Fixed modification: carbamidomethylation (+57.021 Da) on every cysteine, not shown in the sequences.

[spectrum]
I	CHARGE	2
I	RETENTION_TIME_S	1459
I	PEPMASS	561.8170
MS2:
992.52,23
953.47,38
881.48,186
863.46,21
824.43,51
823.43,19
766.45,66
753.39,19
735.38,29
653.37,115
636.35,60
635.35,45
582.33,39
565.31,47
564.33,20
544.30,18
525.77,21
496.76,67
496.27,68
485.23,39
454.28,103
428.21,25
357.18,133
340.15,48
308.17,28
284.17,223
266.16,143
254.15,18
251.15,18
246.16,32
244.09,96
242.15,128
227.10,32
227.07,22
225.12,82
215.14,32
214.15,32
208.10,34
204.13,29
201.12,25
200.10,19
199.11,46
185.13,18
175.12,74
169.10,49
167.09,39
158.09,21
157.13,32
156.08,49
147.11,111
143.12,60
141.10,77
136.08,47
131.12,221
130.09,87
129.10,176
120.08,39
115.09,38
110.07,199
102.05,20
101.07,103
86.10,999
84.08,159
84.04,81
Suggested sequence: IQDLAQGIHK
Confidence: 99%
Modified residues: none
Chemical formula: C49H83N15O15
Calculated monoisotopic mass: 1121.6193 Da
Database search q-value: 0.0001
Organism: Escherichia coli
Measured neutral mass: 1121.619 Da
Peak assignments: imm Q-17 84.04; imm K-17 84.08; imm L/I 86.10; imm Q 101.07; imm H 110.07; y1-18 129.10; y1-17 130.09; y1 147.11; int LA-28 157.13; int LA 185.13; int AQ 200.10; a2 214.15; b2-17 225.12; b2 242.15; int QD 244.09; int IH 251.15; y2-18 266.16; y2 284.17; int GIH 308.17; b3-17 340.15; b3 357.18; int QDLA 428.21; y4 454.28; y9-18^2+ 496.27; y9-17^2+ 496.76; y5-17 565.31; y5 582.33; y6 653.37; y7 766.45; y8-18 863.46; y8 881.48; y9-17 992.52

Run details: Organism: Escherichia coli. Protease: trypsin. For these measurements the instrument was Q Exactive and fragmentation was done by HCD.